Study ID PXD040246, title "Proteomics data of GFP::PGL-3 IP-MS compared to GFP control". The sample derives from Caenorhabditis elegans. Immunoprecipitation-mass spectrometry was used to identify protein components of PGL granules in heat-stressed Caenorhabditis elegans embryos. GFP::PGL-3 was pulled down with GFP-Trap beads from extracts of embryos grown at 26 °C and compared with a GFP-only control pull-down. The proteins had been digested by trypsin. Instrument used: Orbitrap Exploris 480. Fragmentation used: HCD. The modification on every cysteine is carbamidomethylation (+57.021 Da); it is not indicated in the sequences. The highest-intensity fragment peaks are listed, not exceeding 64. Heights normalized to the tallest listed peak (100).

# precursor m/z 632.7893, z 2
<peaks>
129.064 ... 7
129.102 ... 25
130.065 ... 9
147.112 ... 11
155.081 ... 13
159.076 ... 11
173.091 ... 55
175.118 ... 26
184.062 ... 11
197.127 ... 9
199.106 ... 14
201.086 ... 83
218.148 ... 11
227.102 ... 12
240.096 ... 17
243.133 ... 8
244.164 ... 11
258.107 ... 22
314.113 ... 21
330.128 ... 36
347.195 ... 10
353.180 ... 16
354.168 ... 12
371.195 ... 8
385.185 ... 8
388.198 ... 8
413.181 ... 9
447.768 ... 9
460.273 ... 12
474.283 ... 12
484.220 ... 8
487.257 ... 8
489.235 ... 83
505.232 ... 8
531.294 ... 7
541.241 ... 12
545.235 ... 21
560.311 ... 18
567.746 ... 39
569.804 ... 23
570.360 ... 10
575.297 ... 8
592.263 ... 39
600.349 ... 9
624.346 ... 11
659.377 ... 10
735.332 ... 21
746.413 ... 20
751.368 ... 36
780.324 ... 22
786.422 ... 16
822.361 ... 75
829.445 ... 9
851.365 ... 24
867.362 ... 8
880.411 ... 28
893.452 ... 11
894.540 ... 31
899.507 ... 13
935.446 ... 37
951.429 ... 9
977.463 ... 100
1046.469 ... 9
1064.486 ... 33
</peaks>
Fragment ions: 147.11 = y1 +K; 218.15 = y2 +A; 347.20 = y3 +E; 460.27 = y4 +L; 575.30 = y5 +D; 735.33 = y6 +C; 822.36 = y7 +S; 935.45 = y8 +L; 1064.49 = y9 +E; 201.09 = b2 +AE; 330.13 = b3 +E; 129.10 = y1-H2O; 1046.47 = y9-H2O; 173.09 = a2
Leading candidate: AEELSCDLEAK (high, 99%)
Modifications: only the fixed ones
Mass error: -1.0 ppm
Share of listed intensity explained: 32%
Cleavages seen: 9 of 10
Protein: Spindle apparatus protein lin-5 (lin-5, P45970)
Taxon: Caenorhabditis elegans
Neutral mass: 1263.564 Da